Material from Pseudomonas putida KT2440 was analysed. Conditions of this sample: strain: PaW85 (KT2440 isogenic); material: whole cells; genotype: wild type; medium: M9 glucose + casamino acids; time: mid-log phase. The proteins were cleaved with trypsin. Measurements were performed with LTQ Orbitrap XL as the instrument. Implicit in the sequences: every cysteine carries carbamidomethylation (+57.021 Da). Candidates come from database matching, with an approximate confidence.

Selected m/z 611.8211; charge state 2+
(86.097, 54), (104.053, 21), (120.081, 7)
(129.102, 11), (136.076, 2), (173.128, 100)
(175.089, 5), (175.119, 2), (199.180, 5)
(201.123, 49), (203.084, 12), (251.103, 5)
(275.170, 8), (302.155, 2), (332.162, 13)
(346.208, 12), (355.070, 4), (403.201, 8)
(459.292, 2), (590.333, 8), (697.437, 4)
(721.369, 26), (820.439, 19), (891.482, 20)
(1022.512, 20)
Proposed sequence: SIMAVMMLAAGK
Posterior probability: 99%
Calculated mass: 1221.6284 Da | Precursor error: -0.6 ppm | Explained intensity: 93% | Order not shown by the fragments: S1-I2, A10-K12
Explained peaks:
(86.097, 54) immonium L/I, (104.053, 21) immonium M, (120.081, 7) unassigned
(129.102, 11) y1-18, (136.076, 2) unassigned, (173.128, 100) a2
(175.089, 5) MA-28 internal, (175.119, 2) unassigned, (199.180, 5) unassigned
(201.123, 49) b2, (203.084, 12) MA internal, (251.103, 5) unassigned
(275.170, 8) y3, (302.155, 2) MAV internal, (332.162, 13) b3
(346.208, 12) y4, (355.070, 4) unassigned, (403.201, 8) b4
(459.292, 2) y5, (590.333, 8) y6, (697.437, 4) unassigned
(721.369, 26) y7, (820.439, 19) y8, (891.482, 20) y9
(1022.512, 20) y10